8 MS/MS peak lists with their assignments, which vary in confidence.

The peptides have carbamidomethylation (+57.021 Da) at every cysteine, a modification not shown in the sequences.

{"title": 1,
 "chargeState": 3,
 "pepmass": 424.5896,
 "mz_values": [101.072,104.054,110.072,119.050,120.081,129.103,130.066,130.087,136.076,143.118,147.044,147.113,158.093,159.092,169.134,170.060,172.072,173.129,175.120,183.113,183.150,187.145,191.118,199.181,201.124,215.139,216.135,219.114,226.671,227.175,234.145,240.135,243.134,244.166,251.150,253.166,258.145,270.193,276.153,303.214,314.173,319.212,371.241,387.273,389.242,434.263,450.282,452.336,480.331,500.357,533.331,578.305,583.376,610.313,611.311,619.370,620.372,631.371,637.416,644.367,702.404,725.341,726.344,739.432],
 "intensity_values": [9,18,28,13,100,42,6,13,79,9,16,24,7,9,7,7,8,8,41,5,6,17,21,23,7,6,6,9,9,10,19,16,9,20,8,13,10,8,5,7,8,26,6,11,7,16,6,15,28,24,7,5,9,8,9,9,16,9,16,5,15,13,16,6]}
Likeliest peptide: IRPIMQVSLSK (confidence 99%)
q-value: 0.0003
Annotation:
mz,ion
101.072,Q immonium
104.054,M immonium
129.103,y1-H2O
130.087,y1-NH3
147.113,y1
175.120,b3-H2O(2+)
216.135,y2-H2O
234.145,y2
253.166,b2-NH3
270.193,b2
434.263,y4
452.336,a4
480.331,b4
533.331,y5
644.367,y6-NH3
739.432,b6

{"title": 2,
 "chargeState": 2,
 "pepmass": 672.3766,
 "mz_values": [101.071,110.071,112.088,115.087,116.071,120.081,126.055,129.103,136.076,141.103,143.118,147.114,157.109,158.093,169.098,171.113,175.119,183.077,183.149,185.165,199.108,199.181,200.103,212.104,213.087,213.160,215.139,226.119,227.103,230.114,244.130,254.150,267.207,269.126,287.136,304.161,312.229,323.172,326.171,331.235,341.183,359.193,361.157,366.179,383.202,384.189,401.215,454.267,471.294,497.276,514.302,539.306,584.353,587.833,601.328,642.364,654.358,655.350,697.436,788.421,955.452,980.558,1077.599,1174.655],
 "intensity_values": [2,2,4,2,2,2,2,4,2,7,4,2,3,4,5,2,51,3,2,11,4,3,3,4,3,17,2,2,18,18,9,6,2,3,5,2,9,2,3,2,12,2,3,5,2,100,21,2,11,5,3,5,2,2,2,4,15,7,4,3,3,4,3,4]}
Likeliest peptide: VLETLSTEPNIK (confidence 65%); else APPPPADLPLAQR at M+1 (confidence 15%); else another sequence or form (confidence 20%)
Annotation for the leading candidate:
mz,ion
129.103,y1-H2O
147.114,y1
185.165,a2
213.160,b2
454.267,y4-NH3
471.294,y4
788.421,y7

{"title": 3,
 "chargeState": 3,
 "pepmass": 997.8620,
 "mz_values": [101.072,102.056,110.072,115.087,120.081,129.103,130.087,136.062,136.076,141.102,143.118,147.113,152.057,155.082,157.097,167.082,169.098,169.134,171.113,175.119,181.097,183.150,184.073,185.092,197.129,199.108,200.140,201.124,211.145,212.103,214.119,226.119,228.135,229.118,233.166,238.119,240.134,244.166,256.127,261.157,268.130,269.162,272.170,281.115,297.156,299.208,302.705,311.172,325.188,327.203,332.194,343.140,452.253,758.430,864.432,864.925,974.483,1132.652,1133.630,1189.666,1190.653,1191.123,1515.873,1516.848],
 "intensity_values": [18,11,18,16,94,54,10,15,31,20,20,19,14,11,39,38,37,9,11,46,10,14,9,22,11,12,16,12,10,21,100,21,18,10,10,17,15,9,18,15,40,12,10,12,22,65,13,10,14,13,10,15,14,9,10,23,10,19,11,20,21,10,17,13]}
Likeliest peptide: VGGLPSTPSAITLTT(+79.97)PTKGQTTISNVTLR (confidence 40%); else VGGLPST(+79.97)PSAITLTTPTKGQTTISNVTLR (confidence 15%); else VGGLPSTPSAITLT(+79.97)TPTKGQTTISNVTLR (confidence 10%); else VGGLPS(+79.97)TPSAITLTTPTKGQTTISNVTLR (confidence 5%); else another sequence or form (confidence 30%)
Annotation for the leading candidate:
mz,ion
101.072,Q immonium
129.103,a2
157.097,b2
175.119,y1
214.119,b3
228.135,int. GGL
299.208,a4
325.188,int. GGLP
327.203,b4
758.430,y14(2+)
1132.652,y10
1189.666,y11
1515.873,y14

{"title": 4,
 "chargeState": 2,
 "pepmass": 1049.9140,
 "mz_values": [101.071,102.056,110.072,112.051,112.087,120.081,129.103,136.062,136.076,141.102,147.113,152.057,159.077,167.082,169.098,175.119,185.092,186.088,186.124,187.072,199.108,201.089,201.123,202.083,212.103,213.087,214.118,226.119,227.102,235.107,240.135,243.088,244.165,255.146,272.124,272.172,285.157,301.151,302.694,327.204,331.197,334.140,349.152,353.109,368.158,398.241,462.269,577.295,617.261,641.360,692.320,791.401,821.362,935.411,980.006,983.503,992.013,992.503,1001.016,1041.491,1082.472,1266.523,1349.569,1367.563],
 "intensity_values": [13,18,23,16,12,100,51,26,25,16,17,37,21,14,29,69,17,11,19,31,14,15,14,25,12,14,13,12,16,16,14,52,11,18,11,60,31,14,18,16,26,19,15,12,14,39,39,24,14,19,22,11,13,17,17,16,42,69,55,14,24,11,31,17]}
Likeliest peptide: GEFSNVTS(+79.97)DFNEDDSTRV (confidence 75%); else GEFSNVT(+79.97)SDFNEDDSTRV (confidence 25%)
Annotation for the leading candidate:
mz,ion
102.056,E immonium
112.087,R-NH3 immonium
120.081,F immonium
159.077,a2
187.072,b2
301.151,int. SNV
334.140,b3
349.152,int. FSN
462.269,y4
577.295,y5
617.261,b6-NH3
692.320,y6
821.362,y7
935.411,y8
1082.472,y9
1266.523,y11-H3PO4
1367.563,y12-H3PO4

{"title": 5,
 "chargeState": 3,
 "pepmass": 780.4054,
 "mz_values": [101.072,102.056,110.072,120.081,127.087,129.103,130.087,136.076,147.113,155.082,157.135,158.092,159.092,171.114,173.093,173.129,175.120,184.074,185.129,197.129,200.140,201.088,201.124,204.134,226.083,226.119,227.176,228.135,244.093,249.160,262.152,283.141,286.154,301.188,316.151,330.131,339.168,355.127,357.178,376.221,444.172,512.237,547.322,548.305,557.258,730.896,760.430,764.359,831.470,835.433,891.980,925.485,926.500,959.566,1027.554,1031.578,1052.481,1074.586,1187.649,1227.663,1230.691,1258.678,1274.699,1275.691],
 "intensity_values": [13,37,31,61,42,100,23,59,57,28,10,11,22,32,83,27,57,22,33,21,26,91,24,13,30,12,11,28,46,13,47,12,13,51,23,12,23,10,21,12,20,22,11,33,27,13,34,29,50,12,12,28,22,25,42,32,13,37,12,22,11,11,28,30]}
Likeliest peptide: AEENLLAENQSITHQLTATQK (confidence 90%)
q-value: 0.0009
Annotation:
mz,ion
101.072,Q immonium
102.056,E immonium
110.072,H immonium
129.103,y1-H2O
130.087,y1-NH3
147.113,y1
173.093,a2
201.088,b2
330.131,b3
339.168,int. ENL-H2O
357.178,int. ENL
376.221,y3
444.172,b4
548.305,y5
557.258,b5
835.433,y15(2+)
891.980,y16(2+)
926.500,y8
1027.554,y9
1227.663,y11

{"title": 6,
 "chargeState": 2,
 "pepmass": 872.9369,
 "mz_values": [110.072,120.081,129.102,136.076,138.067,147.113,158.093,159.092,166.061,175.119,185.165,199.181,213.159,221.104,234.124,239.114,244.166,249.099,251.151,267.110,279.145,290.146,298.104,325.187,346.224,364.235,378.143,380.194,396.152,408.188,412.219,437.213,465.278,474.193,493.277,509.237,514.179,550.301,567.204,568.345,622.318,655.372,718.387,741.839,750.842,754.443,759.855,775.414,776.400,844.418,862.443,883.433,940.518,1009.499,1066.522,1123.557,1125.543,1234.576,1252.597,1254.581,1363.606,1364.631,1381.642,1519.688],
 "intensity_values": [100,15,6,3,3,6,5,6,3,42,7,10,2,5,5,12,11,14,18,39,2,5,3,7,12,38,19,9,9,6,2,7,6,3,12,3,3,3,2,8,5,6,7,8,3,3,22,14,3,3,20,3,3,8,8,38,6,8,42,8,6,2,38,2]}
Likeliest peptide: ILHEEGGFSGPALFDR (confidence 99%)
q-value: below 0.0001
Annotation:
mz,ion
110.072,H immonium
120.081,F immonium
158.093,y1-NH3
175.119,y1
199.181,a2
239.114,int. HE-CO
249.099,int. HE-H2O
251.151,int. LH
267.110,int. HE
290.146,y2
346.224,b3-H2O
364.235,b3
378.143,int. HEE-H2O
380.194,int. LHE
396.152,int. HEE
437.213,y3
493.277,b4
509.237,int. LHEE
550.301,y4
622.318,b5
718.387,y6
750.842,y14-H2O(2+)
759.855,y14(2+)
775.414,y7
862.443,y8
883.433,b8
1009.499,y9
1066.522,y10
1123.557,y11
1234.576,y12-H2O
1252.597,y12
1364.631,y13-NH3
1381.642,y13

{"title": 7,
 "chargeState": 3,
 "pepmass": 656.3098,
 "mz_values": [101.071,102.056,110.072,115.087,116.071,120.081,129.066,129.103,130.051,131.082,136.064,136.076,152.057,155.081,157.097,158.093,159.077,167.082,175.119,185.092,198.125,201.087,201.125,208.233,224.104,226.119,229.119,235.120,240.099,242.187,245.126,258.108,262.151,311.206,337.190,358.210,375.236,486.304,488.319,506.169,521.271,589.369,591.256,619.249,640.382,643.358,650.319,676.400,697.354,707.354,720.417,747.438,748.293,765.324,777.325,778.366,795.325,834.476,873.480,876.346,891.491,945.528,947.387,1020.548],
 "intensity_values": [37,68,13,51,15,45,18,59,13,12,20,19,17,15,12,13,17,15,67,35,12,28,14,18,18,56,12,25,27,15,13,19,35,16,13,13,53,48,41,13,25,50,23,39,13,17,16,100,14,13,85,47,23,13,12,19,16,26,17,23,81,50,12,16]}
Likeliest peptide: SPS(+79.97)PGIEQAEGSASTLLSR (confidence 75%); else S(+79.97)PSPGIEQAEGSASTLLSR (confidence 25%)
Annotation for the leading candidate:
mz,ion
101.071,Q immonium
102.056,E immonium
131.082,int. SA-CO
155.081,int. PG
157.097,a2
158.093,y1-NH3
159.077,int. SA
167.082,b2-H2O
175.119,y1
185.092,b2
201.087,int. AE
201.125,int. LS
240.099,int. EQ-H2O
245.126,y2-NH3
258.108,int. EQ
262.151,y2
358.210,y3-NH3
375.236,y3
488.319,y4
506.169,b5
521.271,b6-H3PO4
589.369,y5
591.256,a6
619.249,b6
650.319,b7-H3PO4
676.400,y6
747.438,y7
748.293,b7
778.366,b8-H3PO4
834.476,y8
873.480,y9-H2O
876.346,b8
891.491,y9
947.387,b9

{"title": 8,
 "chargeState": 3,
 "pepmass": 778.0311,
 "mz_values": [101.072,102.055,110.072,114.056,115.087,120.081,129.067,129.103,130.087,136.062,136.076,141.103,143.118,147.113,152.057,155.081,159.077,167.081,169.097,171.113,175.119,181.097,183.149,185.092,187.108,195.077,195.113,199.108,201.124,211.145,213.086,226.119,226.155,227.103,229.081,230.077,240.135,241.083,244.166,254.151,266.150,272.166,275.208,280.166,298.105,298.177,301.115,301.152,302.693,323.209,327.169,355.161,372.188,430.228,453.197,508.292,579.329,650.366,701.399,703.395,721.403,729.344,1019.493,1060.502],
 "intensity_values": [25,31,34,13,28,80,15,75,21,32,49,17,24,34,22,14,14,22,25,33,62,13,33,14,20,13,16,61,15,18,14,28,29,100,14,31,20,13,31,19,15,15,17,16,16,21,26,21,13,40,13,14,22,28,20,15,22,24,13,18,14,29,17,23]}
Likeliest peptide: GGDVAPLSVATSTSSGS(+79.97)GAAASVFR (confidence 30%); else GGDVAPLSVATSTSS(+79.97)GSGAAASVFR (confidence 20%); else GGDVAPLSVATSTS(+79.97)SGSGAAASVFR (confidence 15%); else GGDVAPLSVATS(+79.97)TSSGSGAAASVFR (confidence 5%); else another sequence or form (confidence 30%)
Annotation for the leading candidate:
mz,ion
120.081,F immonium
175.119,y1
230.077,b3
508.292,y4
579.329,y5
650.366,y6
703.395,y7-H2O
721.403,y7

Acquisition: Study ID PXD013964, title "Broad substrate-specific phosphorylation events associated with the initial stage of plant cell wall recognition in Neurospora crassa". Biological source: Neurospora crassa. The digest was prepared with trypsin. These spectra were measured on Q Exactive.